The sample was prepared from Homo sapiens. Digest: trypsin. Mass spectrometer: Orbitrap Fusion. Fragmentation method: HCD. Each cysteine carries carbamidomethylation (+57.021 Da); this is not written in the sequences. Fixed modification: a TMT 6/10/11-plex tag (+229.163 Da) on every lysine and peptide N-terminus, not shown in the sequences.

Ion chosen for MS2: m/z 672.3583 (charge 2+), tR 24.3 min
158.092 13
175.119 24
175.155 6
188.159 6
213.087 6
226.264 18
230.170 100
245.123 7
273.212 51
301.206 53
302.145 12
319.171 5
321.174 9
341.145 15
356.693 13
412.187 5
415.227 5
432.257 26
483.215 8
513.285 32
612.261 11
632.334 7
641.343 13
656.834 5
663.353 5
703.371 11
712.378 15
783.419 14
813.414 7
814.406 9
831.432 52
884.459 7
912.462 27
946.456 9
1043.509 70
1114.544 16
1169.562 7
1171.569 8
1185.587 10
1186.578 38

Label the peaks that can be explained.
mz,ion
158.092,y1-NH3
175.119,y1
213.087,PD internal
230.170,tag ion
245.123,y2-NH3
273.212,a1
301.206,b1
302.145,y3-NH3
319.171,y3
341.145,PDQ internal
415.227,y4-NH3
432.257,y4
483.215,PDQAA internal
513.285,b3
612.261,PDQAAE internal
632.334,y6
641.343,b4
663.353,precursor-H2O²⁺
703.371,y7
712.378,b5
783.419,b6
813.414,y8-H2O
814.406,y8-NH3
831.432,y8
884.459,a7
912.462,b7
946.456,y9
1043.509,y10

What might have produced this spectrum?
1) APDQAAEIGSR: very high

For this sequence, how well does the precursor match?
Compared with the calculated m/z (672.3595), the error amounts to -1.7 ppm.

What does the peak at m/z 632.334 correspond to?
The signal at m/z 632.334 corresponds to y6, namely the last 6 residues (AEIGSR), charge 1+.

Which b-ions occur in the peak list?
b1, b3, b4, b5, b6 and b7.

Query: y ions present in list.
y1, y3, y4, y6, y7, y8, y9 and y10.